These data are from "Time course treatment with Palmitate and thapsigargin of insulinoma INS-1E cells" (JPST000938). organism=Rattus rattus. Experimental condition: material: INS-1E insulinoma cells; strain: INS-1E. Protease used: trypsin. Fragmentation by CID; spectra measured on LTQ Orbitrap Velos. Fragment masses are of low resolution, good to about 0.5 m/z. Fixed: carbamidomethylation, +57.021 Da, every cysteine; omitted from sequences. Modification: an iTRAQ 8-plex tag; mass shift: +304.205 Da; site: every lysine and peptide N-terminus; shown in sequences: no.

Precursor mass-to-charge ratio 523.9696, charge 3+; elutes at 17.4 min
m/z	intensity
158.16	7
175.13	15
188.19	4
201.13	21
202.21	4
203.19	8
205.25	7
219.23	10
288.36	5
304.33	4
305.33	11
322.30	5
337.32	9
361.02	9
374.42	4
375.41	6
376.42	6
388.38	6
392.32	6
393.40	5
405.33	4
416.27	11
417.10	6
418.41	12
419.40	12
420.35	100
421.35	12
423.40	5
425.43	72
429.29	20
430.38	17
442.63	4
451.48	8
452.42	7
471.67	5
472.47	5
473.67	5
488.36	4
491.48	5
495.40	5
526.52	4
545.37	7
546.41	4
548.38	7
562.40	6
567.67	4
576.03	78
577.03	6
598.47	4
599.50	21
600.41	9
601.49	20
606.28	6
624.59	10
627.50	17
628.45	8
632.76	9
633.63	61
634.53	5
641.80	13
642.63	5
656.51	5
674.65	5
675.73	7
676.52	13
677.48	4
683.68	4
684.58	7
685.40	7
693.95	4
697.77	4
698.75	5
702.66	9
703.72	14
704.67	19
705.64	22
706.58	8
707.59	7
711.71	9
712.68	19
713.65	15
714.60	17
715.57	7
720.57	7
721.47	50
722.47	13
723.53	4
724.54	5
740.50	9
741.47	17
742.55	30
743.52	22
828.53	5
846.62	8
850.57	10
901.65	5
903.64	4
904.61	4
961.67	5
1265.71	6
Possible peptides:
- DVSDEKLR, probability 99%
PTMs: only the fixed ones
Elemental formula: C53[13C]14H116N18[15N]2O22
Cleavages seen: 7 of 7
Precursor neutral mass: 1568.887 Da
Annotation:
- 175.13: y1+
- 288.36: y2+
- 720.57: y3+
- 425.43: y4++
- 526.52: y6++
- 576.03: y7++
- 420.35: b1+
- 606.28: b3+
- 721.47: b4+
- 850.57: b5+
- 641.80: b6++
- 158.16: y1-NH3+
- 702.66: y3-H2O+
- 392.32: a1+
- 491.48: a2+
- 361.02: y3++ or b4++
- 421.35: b1+ 13C
- 722.47: b4+ 13C